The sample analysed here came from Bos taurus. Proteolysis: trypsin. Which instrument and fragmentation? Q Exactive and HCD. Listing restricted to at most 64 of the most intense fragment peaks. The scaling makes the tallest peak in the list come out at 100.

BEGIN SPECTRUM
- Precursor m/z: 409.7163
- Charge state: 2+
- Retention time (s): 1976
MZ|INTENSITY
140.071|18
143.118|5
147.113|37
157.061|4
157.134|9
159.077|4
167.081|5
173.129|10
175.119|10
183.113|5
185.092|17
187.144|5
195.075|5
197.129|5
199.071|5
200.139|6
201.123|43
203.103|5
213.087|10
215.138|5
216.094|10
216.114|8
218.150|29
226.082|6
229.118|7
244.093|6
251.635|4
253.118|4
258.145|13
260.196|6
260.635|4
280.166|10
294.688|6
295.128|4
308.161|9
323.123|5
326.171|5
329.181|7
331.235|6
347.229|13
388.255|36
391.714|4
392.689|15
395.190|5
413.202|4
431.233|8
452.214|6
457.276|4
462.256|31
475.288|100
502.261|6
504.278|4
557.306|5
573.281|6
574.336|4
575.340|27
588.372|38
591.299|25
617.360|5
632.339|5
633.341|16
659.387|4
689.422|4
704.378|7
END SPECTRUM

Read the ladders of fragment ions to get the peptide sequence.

Neutral mass 817.418 Da (precursor m/z 409.7163, 2+).

Series: y; read from: C-terminus; start: water plus a proton (19.018):
y1 147.113: +128.095 = K
y2 260.196: +113.083 = L/I
y3 347.229: +87.033 = S
y4 462.256: +115.027 = D
y5 575.340: +113.084 = L/I
y6 704.378: +129.038 = E
From the last y ion to the intact peptide (MH+): 114.05 = N

Match: NELDSLK, calculated mass 817.418 Da. Note that the steps do not separate L from I.

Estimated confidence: 99%
What each peak is: 147.11: y(1), 226.08: b(2)-18, 244.09: b(2), 260.20: y(2), 329.18: a(3), 347.23: y(3), 462.26: y(4), 575.34: y(5), 704.38: y(6)
Likely co-fragmented peptide: ETLSGLAK/2 at m/z 409.73, with 218.15: y(2), 331.24: y(3), 388.26: y(4), 475.29: y(5), 588.37: y(6), 689.42: y(7)